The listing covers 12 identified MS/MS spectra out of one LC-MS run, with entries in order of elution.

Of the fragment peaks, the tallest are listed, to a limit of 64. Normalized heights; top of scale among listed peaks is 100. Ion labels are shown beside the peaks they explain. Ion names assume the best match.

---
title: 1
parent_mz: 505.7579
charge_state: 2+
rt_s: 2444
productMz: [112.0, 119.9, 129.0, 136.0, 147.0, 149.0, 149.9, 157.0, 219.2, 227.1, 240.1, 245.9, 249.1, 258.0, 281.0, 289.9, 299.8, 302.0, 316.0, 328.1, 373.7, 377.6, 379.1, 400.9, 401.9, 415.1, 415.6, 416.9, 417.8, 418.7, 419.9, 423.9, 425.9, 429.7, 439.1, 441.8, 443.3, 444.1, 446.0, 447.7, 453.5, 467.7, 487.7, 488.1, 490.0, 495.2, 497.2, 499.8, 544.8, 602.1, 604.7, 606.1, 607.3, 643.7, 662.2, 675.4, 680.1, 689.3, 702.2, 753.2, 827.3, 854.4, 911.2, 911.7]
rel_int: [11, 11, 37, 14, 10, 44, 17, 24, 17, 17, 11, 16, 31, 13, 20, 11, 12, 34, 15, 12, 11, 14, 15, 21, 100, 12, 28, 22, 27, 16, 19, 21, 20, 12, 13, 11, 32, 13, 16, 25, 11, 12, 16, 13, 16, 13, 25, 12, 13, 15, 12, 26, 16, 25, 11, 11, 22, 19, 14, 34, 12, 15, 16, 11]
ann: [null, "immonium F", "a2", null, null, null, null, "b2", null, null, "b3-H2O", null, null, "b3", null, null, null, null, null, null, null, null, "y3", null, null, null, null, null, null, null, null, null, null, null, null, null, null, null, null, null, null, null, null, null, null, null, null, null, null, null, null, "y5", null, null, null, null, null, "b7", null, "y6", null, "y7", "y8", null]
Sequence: VGTFVQGM(ox)R - near certain
PTMs: oxidation on M8
Protein: Acetylglutamate kinase (argB, Q0KF61)

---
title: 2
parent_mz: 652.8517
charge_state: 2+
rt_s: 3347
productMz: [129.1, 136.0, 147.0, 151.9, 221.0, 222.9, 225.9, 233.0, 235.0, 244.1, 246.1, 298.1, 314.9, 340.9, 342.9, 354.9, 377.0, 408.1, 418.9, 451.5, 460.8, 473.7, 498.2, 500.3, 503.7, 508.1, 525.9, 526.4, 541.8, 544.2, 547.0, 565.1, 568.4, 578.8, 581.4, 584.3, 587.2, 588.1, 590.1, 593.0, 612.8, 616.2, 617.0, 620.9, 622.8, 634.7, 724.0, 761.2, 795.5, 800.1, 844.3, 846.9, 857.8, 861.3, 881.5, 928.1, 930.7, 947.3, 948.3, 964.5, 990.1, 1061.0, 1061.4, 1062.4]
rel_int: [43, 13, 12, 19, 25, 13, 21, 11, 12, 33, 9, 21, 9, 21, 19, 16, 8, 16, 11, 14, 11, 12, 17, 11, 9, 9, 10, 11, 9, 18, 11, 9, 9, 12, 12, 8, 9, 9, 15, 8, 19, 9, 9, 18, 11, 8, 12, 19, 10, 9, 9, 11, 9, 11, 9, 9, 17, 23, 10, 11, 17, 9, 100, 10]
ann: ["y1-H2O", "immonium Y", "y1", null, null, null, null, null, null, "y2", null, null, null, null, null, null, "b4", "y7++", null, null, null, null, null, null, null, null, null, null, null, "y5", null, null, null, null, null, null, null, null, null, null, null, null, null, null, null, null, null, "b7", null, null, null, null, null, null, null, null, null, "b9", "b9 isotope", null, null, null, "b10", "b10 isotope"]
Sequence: GGYVLRDSVNPK - near certain
PTMs: none
Protein: Transketolase (tktA, Q0K6Z9)

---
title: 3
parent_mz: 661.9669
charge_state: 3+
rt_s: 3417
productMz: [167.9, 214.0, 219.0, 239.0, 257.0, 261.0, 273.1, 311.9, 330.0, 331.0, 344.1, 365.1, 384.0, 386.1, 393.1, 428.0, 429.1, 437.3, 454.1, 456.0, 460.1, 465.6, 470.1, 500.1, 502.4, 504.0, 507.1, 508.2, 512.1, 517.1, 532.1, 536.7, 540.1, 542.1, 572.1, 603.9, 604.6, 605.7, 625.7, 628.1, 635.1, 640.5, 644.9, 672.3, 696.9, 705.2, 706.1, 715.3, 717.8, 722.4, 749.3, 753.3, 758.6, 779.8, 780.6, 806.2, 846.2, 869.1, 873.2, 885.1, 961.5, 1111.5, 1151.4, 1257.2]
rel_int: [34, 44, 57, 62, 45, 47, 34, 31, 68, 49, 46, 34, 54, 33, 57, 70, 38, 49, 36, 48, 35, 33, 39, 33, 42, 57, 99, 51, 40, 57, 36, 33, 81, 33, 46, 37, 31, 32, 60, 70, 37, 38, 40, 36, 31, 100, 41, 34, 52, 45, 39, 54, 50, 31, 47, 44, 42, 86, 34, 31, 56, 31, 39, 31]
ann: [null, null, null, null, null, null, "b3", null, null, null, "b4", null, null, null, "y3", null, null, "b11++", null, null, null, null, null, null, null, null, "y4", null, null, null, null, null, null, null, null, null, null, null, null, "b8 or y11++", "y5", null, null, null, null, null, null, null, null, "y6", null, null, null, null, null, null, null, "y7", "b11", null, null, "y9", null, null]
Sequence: ASNAGGVATSGLEM(ox)SQNAM(ox)R - near certain
PTMs: oxidation on M14 and oxidation on M19
Protein: Glutamate dehydrogenase (gdhA2, Q0JZU7)

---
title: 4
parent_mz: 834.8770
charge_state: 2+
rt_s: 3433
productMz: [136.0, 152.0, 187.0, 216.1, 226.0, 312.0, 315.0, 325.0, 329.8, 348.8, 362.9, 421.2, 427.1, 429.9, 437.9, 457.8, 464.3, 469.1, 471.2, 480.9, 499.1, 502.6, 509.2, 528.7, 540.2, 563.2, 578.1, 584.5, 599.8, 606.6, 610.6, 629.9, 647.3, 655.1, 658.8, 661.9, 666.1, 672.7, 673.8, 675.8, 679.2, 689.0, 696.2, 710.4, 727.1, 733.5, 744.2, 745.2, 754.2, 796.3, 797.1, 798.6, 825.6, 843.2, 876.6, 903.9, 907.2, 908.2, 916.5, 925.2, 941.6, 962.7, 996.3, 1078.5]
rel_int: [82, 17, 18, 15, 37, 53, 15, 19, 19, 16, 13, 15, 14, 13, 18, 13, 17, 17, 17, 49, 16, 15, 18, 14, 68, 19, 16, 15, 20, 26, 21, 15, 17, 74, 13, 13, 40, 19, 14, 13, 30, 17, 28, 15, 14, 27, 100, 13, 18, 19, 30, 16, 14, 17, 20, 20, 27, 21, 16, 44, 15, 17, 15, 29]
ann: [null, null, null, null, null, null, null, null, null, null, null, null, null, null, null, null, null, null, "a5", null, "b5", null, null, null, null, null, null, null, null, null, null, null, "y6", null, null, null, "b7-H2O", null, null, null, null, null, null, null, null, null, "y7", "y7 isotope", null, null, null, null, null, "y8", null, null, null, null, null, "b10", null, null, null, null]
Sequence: TQPDGNAAAVPQENADA - very likely
PTMs: none

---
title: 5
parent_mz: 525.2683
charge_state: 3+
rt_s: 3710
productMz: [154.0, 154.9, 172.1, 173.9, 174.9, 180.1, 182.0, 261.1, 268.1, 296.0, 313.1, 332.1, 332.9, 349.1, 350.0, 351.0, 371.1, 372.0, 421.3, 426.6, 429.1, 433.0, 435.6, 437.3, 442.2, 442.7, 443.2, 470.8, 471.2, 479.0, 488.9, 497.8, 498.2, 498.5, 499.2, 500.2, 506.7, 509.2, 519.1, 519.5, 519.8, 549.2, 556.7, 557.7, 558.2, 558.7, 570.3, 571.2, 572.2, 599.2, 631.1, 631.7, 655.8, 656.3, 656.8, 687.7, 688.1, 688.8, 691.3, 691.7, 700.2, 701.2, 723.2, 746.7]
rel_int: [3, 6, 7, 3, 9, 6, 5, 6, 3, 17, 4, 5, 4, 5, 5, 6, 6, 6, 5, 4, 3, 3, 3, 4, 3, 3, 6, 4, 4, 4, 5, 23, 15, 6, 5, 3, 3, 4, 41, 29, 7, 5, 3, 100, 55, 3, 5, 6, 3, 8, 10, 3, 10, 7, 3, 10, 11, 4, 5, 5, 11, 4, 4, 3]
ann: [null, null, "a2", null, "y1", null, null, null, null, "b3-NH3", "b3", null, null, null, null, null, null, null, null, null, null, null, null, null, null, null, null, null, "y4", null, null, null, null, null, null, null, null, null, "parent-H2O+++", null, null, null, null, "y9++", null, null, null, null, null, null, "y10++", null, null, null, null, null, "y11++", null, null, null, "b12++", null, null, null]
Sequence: QALM(ox)PFERNPAQR - near certain
PTMs: oxidation on M4
Protein: Transketolase, chromosomal (cbbTC, P21725)

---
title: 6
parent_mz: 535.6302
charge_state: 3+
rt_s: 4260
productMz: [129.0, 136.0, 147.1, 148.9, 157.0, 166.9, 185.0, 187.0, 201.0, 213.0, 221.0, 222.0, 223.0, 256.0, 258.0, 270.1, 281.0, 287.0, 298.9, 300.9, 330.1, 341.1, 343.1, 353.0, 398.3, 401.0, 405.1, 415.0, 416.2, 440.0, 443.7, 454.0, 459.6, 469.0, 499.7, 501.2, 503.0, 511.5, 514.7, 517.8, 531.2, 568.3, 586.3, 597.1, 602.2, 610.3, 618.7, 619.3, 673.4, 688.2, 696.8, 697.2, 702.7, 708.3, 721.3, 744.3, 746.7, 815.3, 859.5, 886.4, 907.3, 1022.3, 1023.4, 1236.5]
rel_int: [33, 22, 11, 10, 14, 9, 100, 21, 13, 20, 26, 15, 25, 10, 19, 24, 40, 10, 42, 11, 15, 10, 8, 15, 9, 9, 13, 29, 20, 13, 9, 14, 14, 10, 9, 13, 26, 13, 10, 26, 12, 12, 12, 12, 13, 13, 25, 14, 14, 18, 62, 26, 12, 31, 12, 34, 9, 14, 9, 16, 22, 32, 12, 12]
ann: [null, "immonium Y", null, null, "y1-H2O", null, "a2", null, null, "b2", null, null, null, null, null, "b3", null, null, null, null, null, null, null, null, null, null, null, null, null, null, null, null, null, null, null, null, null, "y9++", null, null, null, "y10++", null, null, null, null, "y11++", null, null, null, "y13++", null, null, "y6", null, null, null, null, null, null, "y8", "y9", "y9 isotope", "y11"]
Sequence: LVGVTIDAQGNKAYR - near certain
PTMs: none
Protein: Glycine dehydrogenase (decarboxylating) (gcvP, Q0K5P3)

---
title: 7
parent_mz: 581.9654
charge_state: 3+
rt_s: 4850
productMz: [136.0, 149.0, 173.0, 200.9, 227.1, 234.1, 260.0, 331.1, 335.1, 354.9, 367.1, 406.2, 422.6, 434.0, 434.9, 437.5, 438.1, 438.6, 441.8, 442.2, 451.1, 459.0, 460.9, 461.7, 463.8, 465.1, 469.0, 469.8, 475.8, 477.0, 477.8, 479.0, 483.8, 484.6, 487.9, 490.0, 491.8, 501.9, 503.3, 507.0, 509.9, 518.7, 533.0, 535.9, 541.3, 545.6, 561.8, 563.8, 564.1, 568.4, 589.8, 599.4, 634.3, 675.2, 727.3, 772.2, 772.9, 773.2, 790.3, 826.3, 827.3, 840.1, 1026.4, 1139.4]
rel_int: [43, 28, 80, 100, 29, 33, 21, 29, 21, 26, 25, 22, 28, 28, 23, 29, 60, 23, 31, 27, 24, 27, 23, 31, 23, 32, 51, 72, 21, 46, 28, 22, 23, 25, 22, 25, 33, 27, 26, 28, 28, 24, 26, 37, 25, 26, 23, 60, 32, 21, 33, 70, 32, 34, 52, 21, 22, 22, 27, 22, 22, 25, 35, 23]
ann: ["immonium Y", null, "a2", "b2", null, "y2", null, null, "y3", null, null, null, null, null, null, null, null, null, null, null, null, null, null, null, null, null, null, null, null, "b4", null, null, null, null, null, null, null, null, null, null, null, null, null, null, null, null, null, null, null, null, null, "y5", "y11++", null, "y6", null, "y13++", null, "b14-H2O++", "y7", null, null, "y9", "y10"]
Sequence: AEFEKIAEVQYTTSK - near certain
PTMs: none
Protein: Phasin (phaP2, Q7WXD2)

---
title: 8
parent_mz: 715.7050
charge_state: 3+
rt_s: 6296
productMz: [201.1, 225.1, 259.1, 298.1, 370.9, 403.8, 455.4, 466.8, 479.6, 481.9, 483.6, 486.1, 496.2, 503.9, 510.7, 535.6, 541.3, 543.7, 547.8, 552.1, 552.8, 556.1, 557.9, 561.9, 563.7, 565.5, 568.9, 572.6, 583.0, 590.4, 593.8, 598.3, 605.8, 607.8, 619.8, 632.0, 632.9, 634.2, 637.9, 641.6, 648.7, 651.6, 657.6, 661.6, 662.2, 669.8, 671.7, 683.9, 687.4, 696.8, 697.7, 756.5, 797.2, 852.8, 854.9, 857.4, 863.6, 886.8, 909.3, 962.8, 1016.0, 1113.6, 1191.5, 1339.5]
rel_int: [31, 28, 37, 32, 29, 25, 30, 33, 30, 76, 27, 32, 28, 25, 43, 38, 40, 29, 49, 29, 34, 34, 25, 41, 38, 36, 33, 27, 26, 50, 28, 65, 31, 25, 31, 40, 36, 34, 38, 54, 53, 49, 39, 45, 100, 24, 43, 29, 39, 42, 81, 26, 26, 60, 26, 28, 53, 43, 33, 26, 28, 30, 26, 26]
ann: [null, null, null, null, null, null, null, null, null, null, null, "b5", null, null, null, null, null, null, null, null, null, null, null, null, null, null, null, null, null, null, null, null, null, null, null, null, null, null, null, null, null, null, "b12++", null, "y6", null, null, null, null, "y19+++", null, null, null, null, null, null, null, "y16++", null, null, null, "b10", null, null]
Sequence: GVSEIERLNDVTGLPM(ox)VSGR - very likely
PTMs: oxidation on M16
Protein: Outer membrane protein assembly factor BamB (bamB, Q0K965)

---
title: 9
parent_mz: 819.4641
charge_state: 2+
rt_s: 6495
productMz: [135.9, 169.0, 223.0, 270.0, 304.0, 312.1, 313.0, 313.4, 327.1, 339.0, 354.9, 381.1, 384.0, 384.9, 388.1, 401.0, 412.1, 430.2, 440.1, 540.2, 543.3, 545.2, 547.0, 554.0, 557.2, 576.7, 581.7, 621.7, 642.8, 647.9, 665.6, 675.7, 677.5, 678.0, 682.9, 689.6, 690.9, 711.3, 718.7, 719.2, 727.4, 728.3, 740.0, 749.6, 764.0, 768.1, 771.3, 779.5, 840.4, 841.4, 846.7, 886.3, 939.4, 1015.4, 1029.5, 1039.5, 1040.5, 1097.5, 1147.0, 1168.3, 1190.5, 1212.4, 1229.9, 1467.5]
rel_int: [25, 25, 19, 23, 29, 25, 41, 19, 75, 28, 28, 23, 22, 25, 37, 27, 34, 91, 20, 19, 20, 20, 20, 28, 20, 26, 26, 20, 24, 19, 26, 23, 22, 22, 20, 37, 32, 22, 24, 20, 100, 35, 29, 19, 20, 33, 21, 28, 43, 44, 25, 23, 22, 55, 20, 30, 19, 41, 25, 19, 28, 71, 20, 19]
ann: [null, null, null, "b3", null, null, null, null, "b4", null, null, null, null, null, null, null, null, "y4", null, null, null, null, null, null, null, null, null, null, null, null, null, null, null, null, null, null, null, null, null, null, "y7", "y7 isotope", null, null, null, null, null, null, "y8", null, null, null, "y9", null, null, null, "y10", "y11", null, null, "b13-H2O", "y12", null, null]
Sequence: GVIGVDGTVLPTVPASR - near certain
PTMs: none
Protein: Conserved hypothetical membrane protein (H16_B2071, Q0JZH1)

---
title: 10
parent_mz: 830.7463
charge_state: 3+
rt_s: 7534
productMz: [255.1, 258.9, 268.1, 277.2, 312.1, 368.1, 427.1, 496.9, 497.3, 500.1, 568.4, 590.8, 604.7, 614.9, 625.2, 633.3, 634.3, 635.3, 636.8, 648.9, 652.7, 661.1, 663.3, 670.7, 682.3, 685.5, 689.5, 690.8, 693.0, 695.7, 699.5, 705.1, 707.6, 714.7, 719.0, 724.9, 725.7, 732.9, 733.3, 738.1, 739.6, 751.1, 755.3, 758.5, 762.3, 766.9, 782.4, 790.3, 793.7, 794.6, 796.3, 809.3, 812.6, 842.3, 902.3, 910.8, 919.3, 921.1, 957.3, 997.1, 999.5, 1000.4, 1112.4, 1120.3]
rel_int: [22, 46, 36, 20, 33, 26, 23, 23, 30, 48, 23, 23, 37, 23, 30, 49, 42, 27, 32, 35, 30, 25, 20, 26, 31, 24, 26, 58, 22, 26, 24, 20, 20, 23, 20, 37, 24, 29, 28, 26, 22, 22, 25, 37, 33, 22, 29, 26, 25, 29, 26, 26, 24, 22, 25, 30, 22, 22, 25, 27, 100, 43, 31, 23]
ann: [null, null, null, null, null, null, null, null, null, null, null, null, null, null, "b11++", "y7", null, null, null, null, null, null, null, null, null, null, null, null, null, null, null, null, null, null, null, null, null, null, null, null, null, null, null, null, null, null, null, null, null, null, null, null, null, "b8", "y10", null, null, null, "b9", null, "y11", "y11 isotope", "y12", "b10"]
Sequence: DAAEKIDVDYEELPAVVSAADAAK - very likely
PTMs: none
Protein: Aerobic-type carbon monoxide dehydrogenase homolog, large subunit (coxL1, Q0KEI3)

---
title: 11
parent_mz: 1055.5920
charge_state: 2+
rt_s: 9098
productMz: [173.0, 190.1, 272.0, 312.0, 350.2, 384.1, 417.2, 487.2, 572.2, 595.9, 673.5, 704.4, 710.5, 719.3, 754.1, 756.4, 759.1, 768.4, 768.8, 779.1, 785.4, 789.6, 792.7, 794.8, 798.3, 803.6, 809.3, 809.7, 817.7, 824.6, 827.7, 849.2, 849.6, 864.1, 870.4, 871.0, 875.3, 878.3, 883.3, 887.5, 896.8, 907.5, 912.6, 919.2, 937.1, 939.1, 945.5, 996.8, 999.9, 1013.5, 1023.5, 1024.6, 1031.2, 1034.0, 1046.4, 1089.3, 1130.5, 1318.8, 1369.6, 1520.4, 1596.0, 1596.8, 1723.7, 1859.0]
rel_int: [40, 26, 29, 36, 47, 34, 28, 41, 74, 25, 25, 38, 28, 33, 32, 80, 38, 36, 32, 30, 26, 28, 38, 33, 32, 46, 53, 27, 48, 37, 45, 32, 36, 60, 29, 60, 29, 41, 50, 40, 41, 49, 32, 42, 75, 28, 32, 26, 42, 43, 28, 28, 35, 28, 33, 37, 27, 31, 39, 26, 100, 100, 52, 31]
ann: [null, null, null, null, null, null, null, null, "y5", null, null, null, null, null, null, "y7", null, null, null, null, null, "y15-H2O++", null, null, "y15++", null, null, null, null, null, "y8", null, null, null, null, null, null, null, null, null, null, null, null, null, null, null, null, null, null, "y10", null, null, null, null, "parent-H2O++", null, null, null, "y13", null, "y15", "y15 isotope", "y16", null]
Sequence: TLTAQPELDQSVALAAQLIK - very likely
PTMs: none
Protein: Insulinase family protein (H16_A0365, Q0KEQ5)

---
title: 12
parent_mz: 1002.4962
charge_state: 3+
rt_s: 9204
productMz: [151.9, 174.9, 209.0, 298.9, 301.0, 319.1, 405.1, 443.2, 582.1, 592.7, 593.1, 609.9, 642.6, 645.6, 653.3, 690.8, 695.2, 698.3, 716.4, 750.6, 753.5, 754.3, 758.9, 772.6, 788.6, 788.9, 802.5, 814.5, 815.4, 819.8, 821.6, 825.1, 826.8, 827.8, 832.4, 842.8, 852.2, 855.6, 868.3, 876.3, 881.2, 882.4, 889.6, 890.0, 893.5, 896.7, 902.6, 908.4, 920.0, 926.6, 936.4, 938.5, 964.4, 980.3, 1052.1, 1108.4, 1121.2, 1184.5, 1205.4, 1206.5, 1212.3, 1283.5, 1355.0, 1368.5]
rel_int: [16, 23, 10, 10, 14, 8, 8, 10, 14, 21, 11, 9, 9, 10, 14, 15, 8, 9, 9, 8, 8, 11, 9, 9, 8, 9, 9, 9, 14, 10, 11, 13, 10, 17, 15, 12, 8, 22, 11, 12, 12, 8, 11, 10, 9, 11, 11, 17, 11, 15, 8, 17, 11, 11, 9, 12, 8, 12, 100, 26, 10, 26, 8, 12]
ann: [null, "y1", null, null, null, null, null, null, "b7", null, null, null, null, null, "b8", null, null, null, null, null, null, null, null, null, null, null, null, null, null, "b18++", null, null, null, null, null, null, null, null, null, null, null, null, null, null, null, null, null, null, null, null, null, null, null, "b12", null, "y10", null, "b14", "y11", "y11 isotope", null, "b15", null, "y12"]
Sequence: VGPAADAAAANAFGVLLQYPGVNGDVNDYR - very likely
PTMs: none
Protein: Glycine dehydrogenase (decarboxylating) (gcvP, Q0K5P3)

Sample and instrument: Source organism: Cupriavidus necator H16. Cupriavidus necator was grown in bioreactors on different H2:CO2 gas ratios (1:1, 3:1, 8:1) to study single cell protein and PHB production. Cell pellets were sampled on days 0, 1 and 7 for label-free proteomics to compare protein expression across gas ratios and time. Sample details: strain: H16 (ATCC 17699); material: cell pellet; medium: defined minimal medium DSM 55 modified. Protease: trypsin. The mass spectrometer used for acquisition was Orbitrap Fusion Lumos. Fragment masses are of low resolution, good to about 0.5 m/z.